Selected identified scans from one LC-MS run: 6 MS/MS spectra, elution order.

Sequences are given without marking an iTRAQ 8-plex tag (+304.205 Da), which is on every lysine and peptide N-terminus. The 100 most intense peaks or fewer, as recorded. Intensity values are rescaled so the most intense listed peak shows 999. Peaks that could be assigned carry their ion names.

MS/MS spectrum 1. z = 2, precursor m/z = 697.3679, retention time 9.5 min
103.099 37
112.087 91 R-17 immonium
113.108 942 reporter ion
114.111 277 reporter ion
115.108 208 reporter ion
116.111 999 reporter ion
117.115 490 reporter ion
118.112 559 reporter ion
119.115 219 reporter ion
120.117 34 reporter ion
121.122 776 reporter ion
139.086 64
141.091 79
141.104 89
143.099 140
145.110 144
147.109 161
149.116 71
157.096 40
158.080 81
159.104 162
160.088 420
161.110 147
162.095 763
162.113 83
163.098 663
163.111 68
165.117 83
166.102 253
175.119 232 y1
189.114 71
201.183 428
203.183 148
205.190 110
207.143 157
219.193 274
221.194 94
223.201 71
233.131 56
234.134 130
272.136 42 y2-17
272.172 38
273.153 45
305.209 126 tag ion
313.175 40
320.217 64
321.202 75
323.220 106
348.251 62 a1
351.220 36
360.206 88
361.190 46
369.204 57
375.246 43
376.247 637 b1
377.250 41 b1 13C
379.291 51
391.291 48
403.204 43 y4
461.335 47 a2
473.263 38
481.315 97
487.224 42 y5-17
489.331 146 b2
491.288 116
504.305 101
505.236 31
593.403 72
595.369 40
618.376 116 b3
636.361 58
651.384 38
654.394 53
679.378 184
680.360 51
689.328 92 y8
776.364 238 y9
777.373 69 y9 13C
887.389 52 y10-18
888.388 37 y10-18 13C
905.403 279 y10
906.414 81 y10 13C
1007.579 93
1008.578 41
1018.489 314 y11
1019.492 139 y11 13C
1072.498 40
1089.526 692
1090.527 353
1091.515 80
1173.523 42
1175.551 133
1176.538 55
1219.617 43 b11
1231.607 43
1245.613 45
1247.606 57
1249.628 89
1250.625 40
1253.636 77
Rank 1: AIESGGATGGNR
Reliability: very high
Modifications: only the fixed ones
Mass error: -3.7 ppm
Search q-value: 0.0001
Neutral mass: 1392.721 Da

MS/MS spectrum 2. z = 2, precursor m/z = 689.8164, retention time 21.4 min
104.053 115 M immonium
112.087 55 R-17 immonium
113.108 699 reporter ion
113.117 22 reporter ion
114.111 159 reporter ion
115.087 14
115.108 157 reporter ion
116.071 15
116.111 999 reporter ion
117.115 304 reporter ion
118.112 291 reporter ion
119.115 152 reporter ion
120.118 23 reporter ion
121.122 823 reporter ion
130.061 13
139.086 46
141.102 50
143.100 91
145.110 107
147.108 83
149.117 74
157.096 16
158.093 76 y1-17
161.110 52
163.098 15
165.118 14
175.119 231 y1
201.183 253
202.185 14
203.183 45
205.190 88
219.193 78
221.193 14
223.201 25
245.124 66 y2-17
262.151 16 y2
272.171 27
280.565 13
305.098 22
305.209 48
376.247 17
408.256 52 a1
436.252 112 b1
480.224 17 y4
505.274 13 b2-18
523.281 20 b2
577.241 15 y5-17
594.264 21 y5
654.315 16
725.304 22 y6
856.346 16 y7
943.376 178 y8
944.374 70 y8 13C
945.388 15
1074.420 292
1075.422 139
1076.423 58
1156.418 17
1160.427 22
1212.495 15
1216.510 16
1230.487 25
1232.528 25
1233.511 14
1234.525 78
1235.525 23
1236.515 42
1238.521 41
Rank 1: MSMMNSMSR
Reliability: very high
Modifications: only the fixed ones
Mass error: +0.2 ppm
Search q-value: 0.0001
Neutral mass: 1377.618 Da

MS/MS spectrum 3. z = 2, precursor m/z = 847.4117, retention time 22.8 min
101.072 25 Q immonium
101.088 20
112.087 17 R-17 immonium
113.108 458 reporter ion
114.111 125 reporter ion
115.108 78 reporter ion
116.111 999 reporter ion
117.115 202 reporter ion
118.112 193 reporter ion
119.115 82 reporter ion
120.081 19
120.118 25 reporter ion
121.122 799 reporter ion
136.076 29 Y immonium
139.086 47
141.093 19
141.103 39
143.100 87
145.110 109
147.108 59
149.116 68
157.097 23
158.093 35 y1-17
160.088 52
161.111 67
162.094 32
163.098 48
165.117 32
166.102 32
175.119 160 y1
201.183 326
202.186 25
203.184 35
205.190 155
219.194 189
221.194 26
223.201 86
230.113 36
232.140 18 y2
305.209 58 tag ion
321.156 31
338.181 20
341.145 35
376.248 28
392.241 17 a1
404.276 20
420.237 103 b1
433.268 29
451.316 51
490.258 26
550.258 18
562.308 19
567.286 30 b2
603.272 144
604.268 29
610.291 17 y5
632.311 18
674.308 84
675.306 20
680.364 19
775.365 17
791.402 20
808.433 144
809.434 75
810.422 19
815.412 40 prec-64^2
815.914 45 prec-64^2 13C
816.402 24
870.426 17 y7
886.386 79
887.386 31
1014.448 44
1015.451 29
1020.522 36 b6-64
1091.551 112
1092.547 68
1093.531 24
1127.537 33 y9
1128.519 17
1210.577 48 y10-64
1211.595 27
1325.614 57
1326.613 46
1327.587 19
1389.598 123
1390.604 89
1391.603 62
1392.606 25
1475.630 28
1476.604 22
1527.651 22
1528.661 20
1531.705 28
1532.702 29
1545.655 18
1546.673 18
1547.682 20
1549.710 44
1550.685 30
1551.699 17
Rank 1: DM[Oxidation]EQLFSQYGR
Reliability: high
Modifications: oxidation on M2
Mass error: +0.2 ppm
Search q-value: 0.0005
Neutral mass: 1692.809 Da

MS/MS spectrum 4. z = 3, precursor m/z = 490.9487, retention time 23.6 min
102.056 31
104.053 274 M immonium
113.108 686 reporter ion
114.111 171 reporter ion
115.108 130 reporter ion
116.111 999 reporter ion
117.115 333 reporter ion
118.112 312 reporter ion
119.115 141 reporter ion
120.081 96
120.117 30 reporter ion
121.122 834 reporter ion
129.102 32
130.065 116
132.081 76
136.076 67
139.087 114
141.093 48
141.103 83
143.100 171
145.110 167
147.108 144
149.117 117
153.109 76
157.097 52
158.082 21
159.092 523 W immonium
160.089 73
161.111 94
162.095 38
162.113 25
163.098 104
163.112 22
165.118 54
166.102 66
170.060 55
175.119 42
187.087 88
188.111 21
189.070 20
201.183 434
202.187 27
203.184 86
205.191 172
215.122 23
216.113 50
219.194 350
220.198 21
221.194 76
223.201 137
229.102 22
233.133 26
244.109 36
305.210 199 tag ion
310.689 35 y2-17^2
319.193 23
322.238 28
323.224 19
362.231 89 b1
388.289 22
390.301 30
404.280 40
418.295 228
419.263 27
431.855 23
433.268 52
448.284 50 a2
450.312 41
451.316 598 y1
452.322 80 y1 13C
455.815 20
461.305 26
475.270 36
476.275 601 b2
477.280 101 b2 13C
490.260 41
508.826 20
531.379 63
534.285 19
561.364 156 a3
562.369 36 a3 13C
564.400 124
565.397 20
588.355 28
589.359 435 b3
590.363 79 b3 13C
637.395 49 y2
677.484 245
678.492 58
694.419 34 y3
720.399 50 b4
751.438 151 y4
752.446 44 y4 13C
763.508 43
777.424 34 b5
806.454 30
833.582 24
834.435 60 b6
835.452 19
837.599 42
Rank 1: GNLMGGWK
Reliability: very high
Modifications: only the fixed ones
Mass error: -2.1 ppm
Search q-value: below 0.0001
Neutral mass: 1469.824 Da

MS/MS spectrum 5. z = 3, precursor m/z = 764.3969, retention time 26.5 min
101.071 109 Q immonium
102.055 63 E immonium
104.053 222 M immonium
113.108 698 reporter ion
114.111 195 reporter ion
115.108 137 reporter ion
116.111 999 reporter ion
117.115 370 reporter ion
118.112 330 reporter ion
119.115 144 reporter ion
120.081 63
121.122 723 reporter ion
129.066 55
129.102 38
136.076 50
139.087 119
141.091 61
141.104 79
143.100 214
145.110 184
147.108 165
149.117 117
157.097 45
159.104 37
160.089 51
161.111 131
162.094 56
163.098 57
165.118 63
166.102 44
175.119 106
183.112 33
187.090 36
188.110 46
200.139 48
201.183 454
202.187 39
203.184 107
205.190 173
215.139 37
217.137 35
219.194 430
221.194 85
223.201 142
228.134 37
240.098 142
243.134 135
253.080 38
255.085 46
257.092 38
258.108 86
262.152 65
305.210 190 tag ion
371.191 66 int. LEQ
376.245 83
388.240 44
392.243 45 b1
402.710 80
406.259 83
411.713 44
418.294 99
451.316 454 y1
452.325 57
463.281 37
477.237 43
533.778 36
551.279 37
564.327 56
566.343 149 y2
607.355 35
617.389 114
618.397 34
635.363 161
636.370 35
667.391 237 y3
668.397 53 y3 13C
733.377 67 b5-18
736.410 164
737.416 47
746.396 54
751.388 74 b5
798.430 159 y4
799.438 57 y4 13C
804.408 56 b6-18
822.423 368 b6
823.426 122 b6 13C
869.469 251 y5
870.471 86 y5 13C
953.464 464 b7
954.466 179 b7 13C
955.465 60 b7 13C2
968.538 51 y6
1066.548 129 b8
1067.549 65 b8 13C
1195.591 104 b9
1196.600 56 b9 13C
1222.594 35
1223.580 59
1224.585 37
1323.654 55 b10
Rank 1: SNTGSAMLEQVAMTDK
Reliability: very high
Modifications: only the fixed ones
Mass error: -3.0 ppm
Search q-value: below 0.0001
Neutral mass: 2290.169 Da

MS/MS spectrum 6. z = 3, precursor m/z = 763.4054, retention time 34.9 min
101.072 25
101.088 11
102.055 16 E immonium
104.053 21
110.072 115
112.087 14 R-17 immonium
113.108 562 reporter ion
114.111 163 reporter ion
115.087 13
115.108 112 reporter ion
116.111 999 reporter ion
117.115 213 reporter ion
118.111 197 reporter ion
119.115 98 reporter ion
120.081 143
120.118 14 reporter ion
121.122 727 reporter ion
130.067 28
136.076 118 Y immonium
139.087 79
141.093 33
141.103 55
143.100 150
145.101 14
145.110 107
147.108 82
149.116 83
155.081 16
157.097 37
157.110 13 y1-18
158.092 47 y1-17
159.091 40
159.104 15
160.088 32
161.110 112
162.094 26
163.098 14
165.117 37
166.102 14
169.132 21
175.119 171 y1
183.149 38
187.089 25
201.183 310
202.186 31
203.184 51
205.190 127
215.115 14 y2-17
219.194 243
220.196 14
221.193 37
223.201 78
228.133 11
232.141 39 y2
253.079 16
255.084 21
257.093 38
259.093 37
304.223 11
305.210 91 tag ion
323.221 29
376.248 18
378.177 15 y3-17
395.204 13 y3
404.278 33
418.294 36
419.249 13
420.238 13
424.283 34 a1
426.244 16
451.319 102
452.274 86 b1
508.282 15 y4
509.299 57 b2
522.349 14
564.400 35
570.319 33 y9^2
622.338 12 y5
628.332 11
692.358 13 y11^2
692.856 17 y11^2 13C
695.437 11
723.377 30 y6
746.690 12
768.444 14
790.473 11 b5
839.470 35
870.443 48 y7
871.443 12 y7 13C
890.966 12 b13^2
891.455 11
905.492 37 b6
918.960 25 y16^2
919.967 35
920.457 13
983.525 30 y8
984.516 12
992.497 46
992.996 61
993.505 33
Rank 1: FGPLADEDRIFTNLYGR
Reliability: very high
Modifications: only the fixed ones
Mass error: +1.7 ppm
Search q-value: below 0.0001
Neutral mass: 2287.194 Da

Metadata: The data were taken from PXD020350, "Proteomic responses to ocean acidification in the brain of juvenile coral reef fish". Sample origin: Acanthochromis polyacanthus. Sample conditions: material: whole brain; time: juvenile, 5 weeks old; extract: protein, tryptic peptides, SCX fractionated; mixed channels: control and elevated CO2 (short-term, long-term, inter-generational) for sensitive and tolerant parental phenotypes. The proteins had been digested by trypsin. Spectra were acquired on Q Exactive HF.